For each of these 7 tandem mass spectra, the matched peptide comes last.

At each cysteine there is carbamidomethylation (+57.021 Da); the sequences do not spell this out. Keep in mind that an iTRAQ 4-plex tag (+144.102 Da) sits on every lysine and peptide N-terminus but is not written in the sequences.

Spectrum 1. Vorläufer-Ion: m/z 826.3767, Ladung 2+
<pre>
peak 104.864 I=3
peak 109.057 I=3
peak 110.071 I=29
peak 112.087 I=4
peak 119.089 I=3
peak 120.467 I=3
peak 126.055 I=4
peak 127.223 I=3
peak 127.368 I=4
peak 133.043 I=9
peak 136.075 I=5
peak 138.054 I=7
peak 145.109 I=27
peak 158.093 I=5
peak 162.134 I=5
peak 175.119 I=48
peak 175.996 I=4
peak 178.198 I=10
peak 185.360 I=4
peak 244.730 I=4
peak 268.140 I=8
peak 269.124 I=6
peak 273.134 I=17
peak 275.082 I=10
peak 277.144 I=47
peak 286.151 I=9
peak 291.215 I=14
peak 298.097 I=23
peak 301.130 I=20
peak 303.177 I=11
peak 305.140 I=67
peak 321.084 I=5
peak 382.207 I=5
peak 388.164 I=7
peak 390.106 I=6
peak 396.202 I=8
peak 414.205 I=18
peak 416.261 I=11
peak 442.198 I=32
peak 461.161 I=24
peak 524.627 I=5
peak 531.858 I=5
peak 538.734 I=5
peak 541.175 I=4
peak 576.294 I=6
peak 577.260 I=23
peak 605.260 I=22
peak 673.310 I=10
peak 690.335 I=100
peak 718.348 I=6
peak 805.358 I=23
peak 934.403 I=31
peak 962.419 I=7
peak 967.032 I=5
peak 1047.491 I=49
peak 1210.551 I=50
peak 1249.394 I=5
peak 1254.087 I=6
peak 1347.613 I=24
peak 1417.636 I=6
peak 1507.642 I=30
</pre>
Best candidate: CHYIEDNCLQR
Confidence in the match: confident, 99%
Stretches of unproven order: none
Fragment ions: 690.335 = y5; 305.140 = b1; 1210.551 = y9; 1047.491 = y8; 175.119 = y1; 277.144 = a1; 442.198 = b2; 934.403 = y7; 110.071 = imm. H; 145.109 = whole tag; 1347.613 = y10; 577.260 = a3; 805.358 = y6; 605.260 = b3; 301.130 = internal-HY; 414.205 = a2; 273.134 = internal-HY-CO; 303.177 = y2; 416.261 = y3; 673.310 = y5-NH3; 275.082 = internal-NC; 286.151 = y2-NH3; 133.043 = imm. C(cam); 388.164 = internal-NCL; 962.419 = b6; 718.348 = b4; 390.106 = internal-DNC; 576.294 = y4; 158.093 = y1-NH3; 538.734 = b7²⁺; 136.075 = imm. Y; 112.087 = imm. R-NH3

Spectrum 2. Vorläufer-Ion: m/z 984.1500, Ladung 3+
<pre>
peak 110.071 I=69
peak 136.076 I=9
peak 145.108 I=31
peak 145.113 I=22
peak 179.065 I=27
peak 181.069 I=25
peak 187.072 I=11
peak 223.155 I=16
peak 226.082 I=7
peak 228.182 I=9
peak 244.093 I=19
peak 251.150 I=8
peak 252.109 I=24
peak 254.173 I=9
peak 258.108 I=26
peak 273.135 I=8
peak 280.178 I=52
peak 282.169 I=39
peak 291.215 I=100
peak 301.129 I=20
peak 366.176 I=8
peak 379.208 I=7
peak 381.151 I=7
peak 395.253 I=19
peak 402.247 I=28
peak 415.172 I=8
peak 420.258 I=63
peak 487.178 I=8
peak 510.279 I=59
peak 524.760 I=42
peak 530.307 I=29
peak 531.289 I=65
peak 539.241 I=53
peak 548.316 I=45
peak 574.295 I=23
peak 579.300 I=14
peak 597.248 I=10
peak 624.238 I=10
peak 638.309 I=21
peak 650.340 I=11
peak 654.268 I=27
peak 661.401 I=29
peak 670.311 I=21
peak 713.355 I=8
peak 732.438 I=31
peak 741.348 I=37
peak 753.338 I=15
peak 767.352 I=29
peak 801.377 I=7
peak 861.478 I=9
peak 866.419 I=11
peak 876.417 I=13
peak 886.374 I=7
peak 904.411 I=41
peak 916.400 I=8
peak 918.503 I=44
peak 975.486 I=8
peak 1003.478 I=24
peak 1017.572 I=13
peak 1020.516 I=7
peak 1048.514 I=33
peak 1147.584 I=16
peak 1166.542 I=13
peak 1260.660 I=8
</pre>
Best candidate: HIDCAYVYHNENEVGEAIKEK
Confidence in the match: fairly confident, 90%
Stretches of unproven order: H9-K19
Fragment ions: 291.215 = y1; 110.071 = imm. H; 420.258 = y2; 510.279 = b3; 904.411 = b6; 282.169 = b1; 741.348 = b5; 145.108 = whole tag; 402.247 = y2-H2O; 258.108 = internal-GEA; 1003.478 = b7; 670.311 = b4; 395.253 = b2; 1166.542 = b8; 876.417 = a6; 254.173 = a1; 136.076 = imm. Y; 713.355 = a5; 487.178 = internal-NENE; 415.172 = internal-YHN; 975.486 = a7; 381.151 = internal-HNE

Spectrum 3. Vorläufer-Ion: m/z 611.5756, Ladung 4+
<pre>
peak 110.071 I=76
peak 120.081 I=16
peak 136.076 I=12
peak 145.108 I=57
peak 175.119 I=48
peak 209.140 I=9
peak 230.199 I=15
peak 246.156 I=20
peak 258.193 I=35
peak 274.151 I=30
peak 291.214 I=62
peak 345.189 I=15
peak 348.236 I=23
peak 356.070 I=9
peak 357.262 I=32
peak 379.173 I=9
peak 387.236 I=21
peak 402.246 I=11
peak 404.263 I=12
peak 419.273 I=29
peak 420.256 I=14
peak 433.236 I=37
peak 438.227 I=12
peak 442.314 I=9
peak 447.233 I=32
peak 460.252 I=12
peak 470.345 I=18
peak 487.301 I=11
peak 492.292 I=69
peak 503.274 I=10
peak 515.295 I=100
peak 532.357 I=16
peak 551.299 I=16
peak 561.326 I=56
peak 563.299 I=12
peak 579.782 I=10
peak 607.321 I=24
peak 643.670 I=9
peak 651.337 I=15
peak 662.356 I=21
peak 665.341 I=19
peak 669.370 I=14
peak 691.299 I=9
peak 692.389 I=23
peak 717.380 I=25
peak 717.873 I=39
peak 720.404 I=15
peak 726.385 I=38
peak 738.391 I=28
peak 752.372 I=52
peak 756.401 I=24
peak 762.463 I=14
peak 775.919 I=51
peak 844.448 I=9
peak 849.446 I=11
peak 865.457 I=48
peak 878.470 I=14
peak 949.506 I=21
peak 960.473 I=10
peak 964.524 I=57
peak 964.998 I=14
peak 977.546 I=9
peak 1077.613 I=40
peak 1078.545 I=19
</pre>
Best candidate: ELQPGSHVQSDKEIDAFVR
Confidence in the match: confident, 99%
Stretches of unproven order: P4-G5, S10-D11, A16-V18
Fragment ions: 515.295 = b3; 110.071 = imm. H; 492.292 = y4; 145.108 = whole tag; 561.326 = y8²⁺; 775.919 = y12²⁺; 175.119 = y1; 717.873 = y11-NH3²⁺; 726.385 = y11²⁺; 447.233 = b7²⁺; 274.151 = b1; 738.391 = b6-H2O; 717.380 = y11-H2O²⁺; 607.321 = y5; 756.401 = b6; 387.236 = b2; 662.356 = y10²⁺; 246.156 = a1; 120.081 = imm. F; 651.337 = b15³⁺; 720.404 = y6; 964.998 = y16²⁺; 669.370 = b5; 563.299 = y13³⁺; 438.227 = b7-H2O²⁺; 849.446 = y7; 402.246 = internal-KE; 487.301 = a3; 379.173 = internal-PGSH; 643.670 = y16³⁺; 844.448 = y13²⁺

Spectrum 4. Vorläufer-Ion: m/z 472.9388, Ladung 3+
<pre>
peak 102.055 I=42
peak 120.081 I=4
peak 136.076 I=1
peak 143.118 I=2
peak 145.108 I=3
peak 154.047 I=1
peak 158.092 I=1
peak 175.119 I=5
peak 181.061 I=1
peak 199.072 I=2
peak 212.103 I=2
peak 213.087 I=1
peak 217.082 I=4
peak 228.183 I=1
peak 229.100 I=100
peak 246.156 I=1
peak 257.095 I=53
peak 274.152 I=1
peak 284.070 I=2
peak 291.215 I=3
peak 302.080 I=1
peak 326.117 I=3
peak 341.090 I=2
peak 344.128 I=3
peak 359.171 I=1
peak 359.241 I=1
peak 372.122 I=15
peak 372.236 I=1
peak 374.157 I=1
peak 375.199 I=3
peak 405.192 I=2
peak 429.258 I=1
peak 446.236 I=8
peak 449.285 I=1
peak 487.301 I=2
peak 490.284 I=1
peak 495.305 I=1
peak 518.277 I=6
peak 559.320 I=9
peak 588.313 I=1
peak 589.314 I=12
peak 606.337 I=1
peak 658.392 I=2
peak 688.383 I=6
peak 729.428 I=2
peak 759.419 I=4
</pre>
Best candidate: EMLAVAVLAAER
Confidence in the match: confident, 99%
Stretches of unproven order: A10-E11
Fragment ions: 102.055 = imm. E; 589.314 = b4; 559.320 = y5; 446.236 = y4; 518.277 = b3; 688.383 = b5; 175.119 = y1; 759.419 = b6; 145.108 = whole tag; 375.199 = y3; 405.192 = b2; 729.428 = y7; 658.392 = y6; 274.152 = b1; 490.284 = a3; 246.156 = a1; 158.092 = y1-NH3

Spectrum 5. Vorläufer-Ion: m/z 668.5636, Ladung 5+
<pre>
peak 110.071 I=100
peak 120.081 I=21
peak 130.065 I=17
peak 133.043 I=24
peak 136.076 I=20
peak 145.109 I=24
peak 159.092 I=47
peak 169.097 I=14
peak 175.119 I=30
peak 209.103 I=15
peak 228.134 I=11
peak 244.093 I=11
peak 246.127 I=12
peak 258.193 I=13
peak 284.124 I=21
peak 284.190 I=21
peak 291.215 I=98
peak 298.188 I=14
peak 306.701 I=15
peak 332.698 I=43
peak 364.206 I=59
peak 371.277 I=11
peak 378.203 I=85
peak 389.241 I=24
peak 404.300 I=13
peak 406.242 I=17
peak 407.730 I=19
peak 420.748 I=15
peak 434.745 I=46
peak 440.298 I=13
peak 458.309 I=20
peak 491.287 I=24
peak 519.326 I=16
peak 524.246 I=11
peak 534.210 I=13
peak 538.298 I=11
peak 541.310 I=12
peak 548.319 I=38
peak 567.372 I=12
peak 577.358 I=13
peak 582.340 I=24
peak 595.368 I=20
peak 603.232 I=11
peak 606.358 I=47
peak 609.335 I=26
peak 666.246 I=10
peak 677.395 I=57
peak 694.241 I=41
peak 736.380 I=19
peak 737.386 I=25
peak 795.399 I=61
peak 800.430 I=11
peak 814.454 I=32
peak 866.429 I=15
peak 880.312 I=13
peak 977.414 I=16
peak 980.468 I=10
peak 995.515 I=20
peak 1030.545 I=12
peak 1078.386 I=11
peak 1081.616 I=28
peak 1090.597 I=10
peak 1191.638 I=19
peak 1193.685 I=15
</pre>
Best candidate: LLSHCLLVTLASHHPADFTPAVHASLDK
Confidence in the match: confident, 99%
Stretches of unproven order: V8-T19, P20-V22
Fragment ions: 110.071 = imm. H; 291.215 = y1; 378.203 = b5²⁺; 677.395 = y5; 606.358 = y4; 434.745 = b6²⁺; 814.454 = y6; 1081.616 = y9; 737.386 = b5-H2O; 133.043 = imm. C(cam); 582.340 = b9-H2O²⁺; 145.109 = whole tag; 491.287 = b7²⁺; 284.124 = internal-PAD; 120.081 = imm. F; 595.368 = b4; 458.309 = b3; 407.730 = y6²⁺; 406.242 = y2; 519.326 = y3; 209.103 = internal-HA; 298.188 = b4²⁺; 169.097 = internal-PA; 258.193 = b1; 577.358 = b4-H2O; 440.298 = b3-H2O; 567.372 = a4; 541.310 = y9²⁺; 371.277 = b2

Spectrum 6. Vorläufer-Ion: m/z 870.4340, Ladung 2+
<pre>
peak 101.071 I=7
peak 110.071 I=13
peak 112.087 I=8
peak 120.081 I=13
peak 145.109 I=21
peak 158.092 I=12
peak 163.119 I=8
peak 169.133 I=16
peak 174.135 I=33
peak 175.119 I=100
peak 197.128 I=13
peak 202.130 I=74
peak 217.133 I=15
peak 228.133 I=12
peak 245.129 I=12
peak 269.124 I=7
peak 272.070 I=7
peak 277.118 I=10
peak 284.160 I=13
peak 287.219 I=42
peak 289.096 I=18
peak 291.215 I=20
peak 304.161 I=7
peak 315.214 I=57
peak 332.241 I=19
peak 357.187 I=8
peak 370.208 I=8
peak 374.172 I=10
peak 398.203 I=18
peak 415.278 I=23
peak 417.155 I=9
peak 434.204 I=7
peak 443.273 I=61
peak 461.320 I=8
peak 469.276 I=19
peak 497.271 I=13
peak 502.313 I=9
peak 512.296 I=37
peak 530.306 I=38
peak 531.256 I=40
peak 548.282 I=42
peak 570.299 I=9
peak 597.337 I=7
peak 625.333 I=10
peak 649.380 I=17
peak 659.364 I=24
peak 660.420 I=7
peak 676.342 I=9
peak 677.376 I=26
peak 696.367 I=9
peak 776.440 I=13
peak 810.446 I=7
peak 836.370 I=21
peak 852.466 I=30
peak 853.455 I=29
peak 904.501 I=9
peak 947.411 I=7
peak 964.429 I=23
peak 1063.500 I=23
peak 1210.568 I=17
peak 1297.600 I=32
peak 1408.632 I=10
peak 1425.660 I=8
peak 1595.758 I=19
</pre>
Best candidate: GLQSFVQCQPFER
Confidence in the match: confident, 99%
Stretches of unproven order: P10-F11
Fragment ions: 175.119 = y1; 202.130 = b1; 443.273 = b3; 315.214 = b2; 287.219 = a2; 548.282 = y4; 531.256 = y4-NH3; 530.306 = b4; 512.296 = b4-H2O; 174.135 = a1; 1297.600 = y10; 677.376 = b5; 659.364 = b5-H2O; 415.278 = a3; 1063.500 = y8; 964.429 = y7; 145.109 = whole tag; 836.370 = y6; 289.096 = internal-QC; 649.380 = a5; 1210.568 = y9; 217.133 = internal-PF-CO; 120.081 = imm. F; 776.440 = b6; 245.129 = internal-PF; 228.133 = internal-VQ; 158.092 = y1-NH3; 1408.632 = y11-NH3; 374.172 = internal-PFE; 277.118 = internal-FE; 904.501 = b7; 502.313 = a4; 417.155 = internal-QCQ; 676.342 = y5; 112.087 = imm. R-NH3; 1425.660 = y11; 434.204 = y3-NH3; 304.161 = y2; 101.071 = imm. Q; 947.411 = y7-NH3

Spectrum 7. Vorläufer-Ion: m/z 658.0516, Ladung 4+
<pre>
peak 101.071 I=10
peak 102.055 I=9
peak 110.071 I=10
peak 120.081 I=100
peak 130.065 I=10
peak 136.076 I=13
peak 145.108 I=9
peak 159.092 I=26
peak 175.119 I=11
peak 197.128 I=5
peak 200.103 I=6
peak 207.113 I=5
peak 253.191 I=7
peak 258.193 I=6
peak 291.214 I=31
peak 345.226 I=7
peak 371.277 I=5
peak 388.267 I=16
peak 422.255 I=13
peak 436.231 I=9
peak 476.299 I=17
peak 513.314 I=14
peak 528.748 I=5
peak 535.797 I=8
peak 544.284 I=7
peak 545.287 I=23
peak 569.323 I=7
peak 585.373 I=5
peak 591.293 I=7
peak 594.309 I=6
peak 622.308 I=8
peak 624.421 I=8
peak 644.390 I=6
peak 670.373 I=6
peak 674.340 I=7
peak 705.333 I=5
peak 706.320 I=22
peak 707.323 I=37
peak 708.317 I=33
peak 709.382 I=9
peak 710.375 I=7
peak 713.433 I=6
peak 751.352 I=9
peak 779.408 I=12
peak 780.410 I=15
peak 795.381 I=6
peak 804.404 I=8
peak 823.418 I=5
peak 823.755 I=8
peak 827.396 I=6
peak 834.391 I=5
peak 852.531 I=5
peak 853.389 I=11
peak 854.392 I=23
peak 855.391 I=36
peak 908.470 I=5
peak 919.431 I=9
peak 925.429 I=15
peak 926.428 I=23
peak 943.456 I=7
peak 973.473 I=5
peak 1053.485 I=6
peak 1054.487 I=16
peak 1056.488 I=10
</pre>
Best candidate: SFGWETLDSFMQHDVQELCR
Confidence in the match: fairly confident, 90%
Stretches of unproven order: S1-G3, T6-Q12, Q16-C19
Fragment ions: 120.081 = imm. F; 159.092 = imm. W; 175.119 = y1; 110.071 = imm. H; 1056.488 = y8; 101.071 = imm. Q; 436.231 = b3; 919.431 = y7; 145.108 = whole tag; 751.352 = b5; 102.055 = imm. E; 622.308 = b4; 804.404 = y6; 705.333 = y5; 528.748 = y8²⁺; 834.391 = b6-H2O

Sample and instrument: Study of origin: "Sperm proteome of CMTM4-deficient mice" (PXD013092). The sample originates from Mus musculus. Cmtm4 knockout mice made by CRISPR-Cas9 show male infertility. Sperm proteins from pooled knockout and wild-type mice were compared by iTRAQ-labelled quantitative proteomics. Cleavage enzyme: trypsin. Measurements were performed with Q Exactive as the instrument.